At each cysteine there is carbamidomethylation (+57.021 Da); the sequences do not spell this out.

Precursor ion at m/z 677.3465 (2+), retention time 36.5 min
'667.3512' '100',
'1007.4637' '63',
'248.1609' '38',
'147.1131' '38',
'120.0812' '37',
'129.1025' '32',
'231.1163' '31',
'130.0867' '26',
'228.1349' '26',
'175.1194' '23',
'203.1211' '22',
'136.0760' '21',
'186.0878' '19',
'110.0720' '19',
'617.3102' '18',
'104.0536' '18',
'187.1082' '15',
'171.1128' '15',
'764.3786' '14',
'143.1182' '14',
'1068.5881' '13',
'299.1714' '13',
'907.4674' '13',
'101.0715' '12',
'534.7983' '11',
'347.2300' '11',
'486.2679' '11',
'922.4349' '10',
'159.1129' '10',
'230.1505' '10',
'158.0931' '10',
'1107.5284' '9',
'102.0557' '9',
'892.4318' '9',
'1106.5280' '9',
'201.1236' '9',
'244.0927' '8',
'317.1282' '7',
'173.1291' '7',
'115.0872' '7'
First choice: SRLEMFQDVTK, probability 0.98
Share of listed intensity explained: 46% | Neutral mass: 1352.678 Da | Stretches of unproven order: S1-E4
Annotated peaks:
1007.46	b8
248.16	y2
147.11	y1
120.08	Imm-F
129.10	y1-18
130.09	y1-17
617.31	b5
104.05	Imm-M
764.38	b6
101.07	Imm-Q
347.23	y3
486.27	b4
230.15	y2-18
1107.53	b9 M+1
102.06	Imm-E
892.43	b7
1106.53	b9

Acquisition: Digest: trypsin. Fragmentation by HCD.